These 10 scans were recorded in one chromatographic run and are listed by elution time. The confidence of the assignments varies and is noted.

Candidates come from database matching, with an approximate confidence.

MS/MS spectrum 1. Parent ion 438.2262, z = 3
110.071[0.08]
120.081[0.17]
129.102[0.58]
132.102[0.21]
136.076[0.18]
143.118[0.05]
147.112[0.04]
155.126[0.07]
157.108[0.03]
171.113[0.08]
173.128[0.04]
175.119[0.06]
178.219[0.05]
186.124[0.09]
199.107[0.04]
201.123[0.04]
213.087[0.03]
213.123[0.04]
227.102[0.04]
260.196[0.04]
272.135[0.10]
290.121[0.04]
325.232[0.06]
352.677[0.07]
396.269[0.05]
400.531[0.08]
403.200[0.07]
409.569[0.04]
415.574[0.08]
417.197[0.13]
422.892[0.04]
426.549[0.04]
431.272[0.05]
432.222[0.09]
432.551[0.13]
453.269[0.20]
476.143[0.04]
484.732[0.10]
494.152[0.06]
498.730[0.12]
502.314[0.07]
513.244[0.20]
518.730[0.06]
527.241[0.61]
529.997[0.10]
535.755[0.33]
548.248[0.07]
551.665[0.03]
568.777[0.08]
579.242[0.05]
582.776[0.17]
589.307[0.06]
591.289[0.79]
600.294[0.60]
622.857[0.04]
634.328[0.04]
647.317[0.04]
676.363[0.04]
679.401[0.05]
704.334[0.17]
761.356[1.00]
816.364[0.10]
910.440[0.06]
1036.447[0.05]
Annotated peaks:
ion	m/z
immonium F	120.081
y1	132.102
immonium Y	136.076
y2	260.196
b2	272.135
b5^2+	352.677
b6^2+	417.197
prec-18^3+	432.222
prec-17^3+	432.551
b7^2+	498.730
b8-17^2+	518.730
b8^2+	527.241
b4	548.248
b9-17^2+	582.776
b9^2+	591.289
b6-17	816.364
b8-17	1036.447
Suggested sequence: RDFEREYGKL
Match probability: 99%
Measured neutral mass: 1311.657 Da
Stretches of unproven order: R1-D2, F3-E4

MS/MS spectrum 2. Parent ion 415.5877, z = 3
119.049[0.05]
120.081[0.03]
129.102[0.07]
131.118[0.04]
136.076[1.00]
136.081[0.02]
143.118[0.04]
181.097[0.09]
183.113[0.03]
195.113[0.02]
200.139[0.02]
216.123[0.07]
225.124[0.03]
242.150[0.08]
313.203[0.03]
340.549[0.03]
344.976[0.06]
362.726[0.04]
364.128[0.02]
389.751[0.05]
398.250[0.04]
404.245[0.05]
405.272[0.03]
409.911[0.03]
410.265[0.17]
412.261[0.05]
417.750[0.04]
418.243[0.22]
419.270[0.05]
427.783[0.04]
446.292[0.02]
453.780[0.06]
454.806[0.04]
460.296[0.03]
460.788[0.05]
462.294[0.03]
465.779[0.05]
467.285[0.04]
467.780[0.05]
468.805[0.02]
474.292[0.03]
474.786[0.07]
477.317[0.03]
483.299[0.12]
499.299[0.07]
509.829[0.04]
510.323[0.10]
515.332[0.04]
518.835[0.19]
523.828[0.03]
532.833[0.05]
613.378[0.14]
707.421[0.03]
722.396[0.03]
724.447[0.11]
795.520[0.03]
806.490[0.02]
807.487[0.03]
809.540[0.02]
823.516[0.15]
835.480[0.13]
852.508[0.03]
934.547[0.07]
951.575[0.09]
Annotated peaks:
ion	m/z
immonium Y	136.076
y1	181.097
int QL	242.150
b7^2+	362.726
prec-17^3+	409.911
b8-18^2+	417.750
b8-17^2+	418.243
b9-18^2+	474.292
b9-17^2+	474.786
b9^2+	483.299
b10-18^2+	523.828
b10^2+	532.833
b7-17	707.421
b7	724.447
b8-17	835.480
b8	852.508
Suggested sequence: ATLPRKGQLVY-[Amidated]
Match probability: 55%
Measured neutral mass: 1243.741 Da

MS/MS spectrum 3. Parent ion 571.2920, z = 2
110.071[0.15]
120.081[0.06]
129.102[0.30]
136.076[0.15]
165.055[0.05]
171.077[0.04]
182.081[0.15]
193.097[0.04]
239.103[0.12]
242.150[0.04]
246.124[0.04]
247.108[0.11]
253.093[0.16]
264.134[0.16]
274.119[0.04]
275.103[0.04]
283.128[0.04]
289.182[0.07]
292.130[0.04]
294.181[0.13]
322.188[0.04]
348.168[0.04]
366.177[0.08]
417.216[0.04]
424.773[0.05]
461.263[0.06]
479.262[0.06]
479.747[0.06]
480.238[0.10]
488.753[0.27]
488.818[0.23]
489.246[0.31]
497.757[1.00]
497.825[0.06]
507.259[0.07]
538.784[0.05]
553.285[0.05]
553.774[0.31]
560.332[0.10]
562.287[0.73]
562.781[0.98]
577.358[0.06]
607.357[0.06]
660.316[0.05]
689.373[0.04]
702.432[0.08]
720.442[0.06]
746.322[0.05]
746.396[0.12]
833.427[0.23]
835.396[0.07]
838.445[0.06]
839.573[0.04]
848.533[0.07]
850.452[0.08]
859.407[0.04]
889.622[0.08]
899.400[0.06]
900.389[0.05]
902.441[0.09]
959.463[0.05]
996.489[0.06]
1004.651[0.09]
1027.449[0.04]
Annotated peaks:
ion	m/z
immonium F	120.081
immonium Y	136.076
a2	264.134
b2-18	274.119
b2-17	275.103
y4^2+	289.182
b2	292.130
y2	322.188
y7-17^2+	417.216
y3-17	461.263
b8-18^2+	479.747
b8-17^2+	480.238
b8^2+	488.753
y8^2+	507.259
y4-17	560.332
prec-18^2+	562.287
prec-17^2+	562.781
y4	577.358
y5-17	689.373
y6-17	746.396
y7-17	833.427
y7	850.452
b8-17	959.463
y8-17	996.489
Suggested sequence: QYSGEVRRF
Match probability: 95%
Measured neutral mass: 1140.569 Da
Stretches of unproven order: S3-E5, V6-R7

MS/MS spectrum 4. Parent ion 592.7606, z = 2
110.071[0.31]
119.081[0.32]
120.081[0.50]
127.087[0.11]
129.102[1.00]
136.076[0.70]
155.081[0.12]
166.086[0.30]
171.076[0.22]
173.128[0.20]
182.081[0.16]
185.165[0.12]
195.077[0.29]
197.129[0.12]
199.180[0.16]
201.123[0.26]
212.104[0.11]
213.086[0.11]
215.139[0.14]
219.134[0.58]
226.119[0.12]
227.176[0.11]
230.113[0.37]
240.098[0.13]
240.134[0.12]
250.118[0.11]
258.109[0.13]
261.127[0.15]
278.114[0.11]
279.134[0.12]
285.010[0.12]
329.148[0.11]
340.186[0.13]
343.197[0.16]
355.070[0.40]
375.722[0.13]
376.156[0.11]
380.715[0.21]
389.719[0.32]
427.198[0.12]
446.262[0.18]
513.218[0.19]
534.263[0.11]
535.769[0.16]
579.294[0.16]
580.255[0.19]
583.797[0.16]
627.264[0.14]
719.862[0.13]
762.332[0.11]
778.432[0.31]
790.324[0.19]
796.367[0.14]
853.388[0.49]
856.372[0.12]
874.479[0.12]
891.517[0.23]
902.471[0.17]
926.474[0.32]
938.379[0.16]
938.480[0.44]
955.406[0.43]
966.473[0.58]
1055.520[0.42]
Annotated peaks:
ion	m/z
immonium H	110.071
immonium F	120.081
immonium Y	136.076
y1	166.086
b2-18	212.104
b2-17	213.086
b2	230.113
y2	329.148
int NNFH	513.218
y4	580.255
b7	856.372
y7-17	938.379
y7	955.406
Suggested sequence: TQNNFHNYF
Match probability: 85%
Measured neutral mass: 1183.507 Da
Stretches of unproven order: T1-Q2, N3-F5, H6-N7

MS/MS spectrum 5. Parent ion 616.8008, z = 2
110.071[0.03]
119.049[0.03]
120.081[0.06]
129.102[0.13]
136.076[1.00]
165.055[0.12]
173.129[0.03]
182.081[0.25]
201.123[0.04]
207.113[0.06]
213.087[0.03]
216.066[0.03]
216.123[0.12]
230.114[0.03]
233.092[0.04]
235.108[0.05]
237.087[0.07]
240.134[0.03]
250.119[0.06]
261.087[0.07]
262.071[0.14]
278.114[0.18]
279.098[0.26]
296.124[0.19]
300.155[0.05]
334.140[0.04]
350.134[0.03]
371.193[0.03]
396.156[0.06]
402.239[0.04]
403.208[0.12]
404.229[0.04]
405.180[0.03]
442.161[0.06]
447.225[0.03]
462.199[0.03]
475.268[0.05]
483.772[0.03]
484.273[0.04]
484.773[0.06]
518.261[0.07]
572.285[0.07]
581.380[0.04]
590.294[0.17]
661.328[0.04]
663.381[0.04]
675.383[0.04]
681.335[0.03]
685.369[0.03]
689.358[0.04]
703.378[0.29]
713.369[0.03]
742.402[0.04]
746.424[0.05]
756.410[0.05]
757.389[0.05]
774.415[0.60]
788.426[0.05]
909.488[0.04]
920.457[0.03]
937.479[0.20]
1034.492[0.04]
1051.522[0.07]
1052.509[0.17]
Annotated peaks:
ion	m/z
immonium F	120.081
immonium Y	136.076
y1	182.081
int AY-28	207.113
int AY	235.108
b2-17	240.134
y2-18	278.114
y2-17	279.098
y2	296.124
int ADI	300.155
int FAD	334.140
int ADIA	371.193
b3	404.229
y3-17	442.161
int FADI	447.225
int QFAD	462.199
b4	475.268
b5-18	572.285
b5	590.294
a6	675.383
b6-18	685.369
b6	703.378
a7	746.424
b7-18	756.410
b7-17	757.389
b7	774.415
a8	909.488
b8-17	920.457
b8	937.479
b9-17	1034.492
b9	1051.522
Suggested sequence: KQFADIAYNY
Match probability: 99%
Measured neutral mass: 1231.587 Da
Stretches of unproven order: K1-F3

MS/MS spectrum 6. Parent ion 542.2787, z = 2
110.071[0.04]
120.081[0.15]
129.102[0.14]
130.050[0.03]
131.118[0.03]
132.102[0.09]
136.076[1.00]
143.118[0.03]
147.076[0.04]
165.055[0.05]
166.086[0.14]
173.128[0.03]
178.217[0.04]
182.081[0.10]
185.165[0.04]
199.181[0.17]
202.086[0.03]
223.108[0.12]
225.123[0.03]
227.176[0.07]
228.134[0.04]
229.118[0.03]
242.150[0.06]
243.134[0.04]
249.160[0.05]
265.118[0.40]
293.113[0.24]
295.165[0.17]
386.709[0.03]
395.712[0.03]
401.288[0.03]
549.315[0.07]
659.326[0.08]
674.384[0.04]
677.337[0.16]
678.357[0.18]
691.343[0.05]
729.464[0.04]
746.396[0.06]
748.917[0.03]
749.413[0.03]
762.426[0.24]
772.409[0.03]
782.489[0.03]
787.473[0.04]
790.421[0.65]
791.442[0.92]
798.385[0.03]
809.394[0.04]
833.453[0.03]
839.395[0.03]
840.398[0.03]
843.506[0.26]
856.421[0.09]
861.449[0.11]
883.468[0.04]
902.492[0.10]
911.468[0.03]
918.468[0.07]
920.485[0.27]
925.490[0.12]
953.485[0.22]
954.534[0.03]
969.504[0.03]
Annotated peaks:
ion	m/z
immonium F	120.081
immonium Y	136.076
y1	166.086
y2	223.108
int EL-18	225.123
int VAG	228.134
int EL	243.134
a2	265.118
b2	293.113
b6^2+	395.712
y5	549.315
y6	678.357
b5	691.343
y7	791.442
a7	833.453
b7	861.449
b8	918.468
y8	920.485
Suggested sequence: YELERVAGF
Match probability: 99%
Measured neutral mass: 1082.543 Da
Stretches of unproven order: none
Looks chimeric with: ILFKGDLNY, 2+, precursor 541.80. Ions: y1 182.081, b2 227.176, b6 674.384, b7 787.473, y7 856.421, y8 969.504

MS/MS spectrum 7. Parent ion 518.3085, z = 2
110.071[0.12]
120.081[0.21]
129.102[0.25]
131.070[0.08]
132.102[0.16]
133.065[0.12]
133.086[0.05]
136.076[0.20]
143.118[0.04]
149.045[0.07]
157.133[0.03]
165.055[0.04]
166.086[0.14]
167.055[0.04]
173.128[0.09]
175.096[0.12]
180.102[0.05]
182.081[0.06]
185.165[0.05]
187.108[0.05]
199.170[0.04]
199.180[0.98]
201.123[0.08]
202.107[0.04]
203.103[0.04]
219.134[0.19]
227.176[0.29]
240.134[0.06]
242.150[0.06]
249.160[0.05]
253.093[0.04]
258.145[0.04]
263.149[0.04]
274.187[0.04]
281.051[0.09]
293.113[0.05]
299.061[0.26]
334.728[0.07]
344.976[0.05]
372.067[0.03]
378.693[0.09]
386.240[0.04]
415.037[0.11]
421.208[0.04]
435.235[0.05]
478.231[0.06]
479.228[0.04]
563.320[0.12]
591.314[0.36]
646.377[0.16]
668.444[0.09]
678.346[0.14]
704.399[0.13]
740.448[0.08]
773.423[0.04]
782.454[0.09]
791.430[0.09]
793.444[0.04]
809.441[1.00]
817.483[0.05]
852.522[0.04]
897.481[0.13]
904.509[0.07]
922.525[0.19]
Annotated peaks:
ion	m/z
y1	132.102
immonium Y	136.076
a2	199.180
y2-18	201.123
y2	219.134
b2	227.176
int EK-18	240.134
int EK	258.145
int YE	293.113
int KGIS	386.240
int YEK	421.208
int YEKG	478.231
y6	646.377
b6	704.399
y7-18	791.430
y7	809.441
b7	817.483
b8	904.509
y8	922.525
Suggested sequence: LLYEKGISL
Match probability: 95%
Measured neutral mass: 1034.602 Da
Stretches of unproven order: E4-G6

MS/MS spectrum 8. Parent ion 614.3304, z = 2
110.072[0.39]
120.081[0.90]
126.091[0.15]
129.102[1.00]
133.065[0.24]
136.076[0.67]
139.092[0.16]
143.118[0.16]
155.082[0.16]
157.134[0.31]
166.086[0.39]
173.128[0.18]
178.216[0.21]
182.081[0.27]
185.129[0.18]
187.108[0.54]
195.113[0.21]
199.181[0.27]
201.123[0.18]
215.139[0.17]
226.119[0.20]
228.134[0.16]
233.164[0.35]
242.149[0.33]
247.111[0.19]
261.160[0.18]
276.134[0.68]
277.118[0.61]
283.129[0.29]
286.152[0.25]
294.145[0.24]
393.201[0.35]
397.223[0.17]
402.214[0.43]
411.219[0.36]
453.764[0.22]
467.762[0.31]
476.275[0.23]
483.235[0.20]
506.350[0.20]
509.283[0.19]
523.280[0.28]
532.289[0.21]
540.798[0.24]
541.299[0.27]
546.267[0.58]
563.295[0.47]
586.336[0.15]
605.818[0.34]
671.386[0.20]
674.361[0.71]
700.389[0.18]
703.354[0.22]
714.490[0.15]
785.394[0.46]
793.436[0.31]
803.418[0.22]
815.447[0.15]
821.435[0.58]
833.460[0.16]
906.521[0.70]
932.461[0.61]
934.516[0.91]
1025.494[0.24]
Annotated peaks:
ion	m/z
immonium F	120.081
immonium Y	136.076
y1	166.086
y2-18	276.134
y2-17	277.118
b2	286.152
y2	294.145
b6-18^2+	402.214
b6^2+	411.219
b7^2+	467.762
b8-17^2+	523.280
b4	546.267
prec-17^2+	605.818
b5	674.361
a6	793.436
b6-18	803.418
b6	821.435
a7	906.521
b7	934.516
Suggested sequence: REPYKFLQF
Match probability: 99%
Measured neutral mass: 1226.646 Da
Stretches of unproven order: R1-E2, P3-Y4

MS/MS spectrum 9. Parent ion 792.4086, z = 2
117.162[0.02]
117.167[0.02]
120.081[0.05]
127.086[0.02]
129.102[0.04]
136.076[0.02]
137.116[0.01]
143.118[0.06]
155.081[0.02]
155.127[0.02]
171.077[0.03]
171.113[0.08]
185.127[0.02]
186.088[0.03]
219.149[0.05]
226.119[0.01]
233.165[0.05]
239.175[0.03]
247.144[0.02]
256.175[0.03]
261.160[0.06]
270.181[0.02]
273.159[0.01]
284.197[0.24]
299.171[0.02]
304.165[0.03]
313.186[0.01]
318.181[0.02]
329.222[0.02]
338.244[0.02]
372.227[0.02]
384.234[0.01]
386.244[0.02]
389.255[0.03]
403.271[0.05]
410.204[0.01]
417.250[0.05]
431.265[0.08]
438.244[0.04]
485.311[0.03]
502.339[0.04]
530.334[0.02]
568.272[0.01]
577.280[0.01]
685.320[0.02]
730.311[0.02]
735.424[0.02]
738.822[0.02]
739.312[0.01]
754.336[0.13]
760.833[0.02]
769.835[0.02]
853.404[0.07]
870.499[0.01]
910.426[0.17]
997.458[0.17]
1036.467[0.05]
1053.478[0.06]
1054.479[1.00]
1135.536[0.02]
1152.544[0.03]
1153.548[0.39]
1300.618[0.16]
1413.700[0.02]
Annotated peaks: nothing assigned
Suggested sequence: unassigned
Measured neutral mass: 1582.803 Da

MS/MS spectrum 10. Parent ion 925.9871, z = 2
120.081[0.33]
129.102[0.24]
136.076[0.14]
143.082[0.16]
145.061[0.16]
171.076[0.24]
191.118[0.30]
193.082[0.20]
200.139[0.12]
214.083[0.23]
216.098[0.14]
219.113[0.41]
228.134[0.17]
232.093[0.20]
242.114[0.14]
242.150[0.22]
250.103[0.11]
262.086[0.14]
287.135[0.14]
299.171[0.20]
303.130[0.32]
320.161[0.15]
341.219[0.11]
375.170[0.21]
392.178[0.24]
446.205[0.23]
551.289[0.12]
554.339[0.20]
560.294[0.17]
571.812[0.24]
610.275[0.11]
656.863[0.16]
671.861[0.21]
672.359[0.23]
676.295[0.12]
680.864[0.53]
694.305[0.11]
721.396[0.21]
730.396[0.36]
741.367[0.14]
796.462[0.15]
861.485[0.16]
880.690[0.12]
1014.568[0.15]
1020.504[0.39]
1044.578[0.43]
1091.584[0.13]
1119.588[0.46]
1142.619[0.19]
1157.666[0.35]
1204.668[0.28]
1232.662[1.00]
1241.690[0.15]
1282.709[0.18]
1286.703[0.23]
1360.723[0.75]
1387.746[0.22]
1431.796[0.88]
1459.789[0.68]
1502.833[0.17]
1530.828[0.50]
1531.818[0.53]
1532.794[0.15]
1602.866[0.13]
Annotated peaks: nothing assigned
Suggested sequence: unidentified
Measured neutral mass: 1849.960 Da

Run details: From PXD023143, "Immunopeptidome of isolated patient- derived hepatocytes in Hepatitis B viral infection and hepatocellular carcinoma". Material from Homo sapiens was analysed. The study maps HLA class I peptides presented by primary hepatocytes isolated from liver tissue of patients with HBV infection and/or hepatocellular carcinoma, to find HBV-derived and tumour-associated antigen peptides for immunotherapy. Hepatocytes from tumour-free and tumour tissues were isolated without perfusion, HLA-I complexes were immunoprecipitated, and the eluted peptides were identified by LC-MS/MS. Data were acquired on peptides that had not been treated with a protease. Acquired on Orbitrap Fusion Lumos with HCD.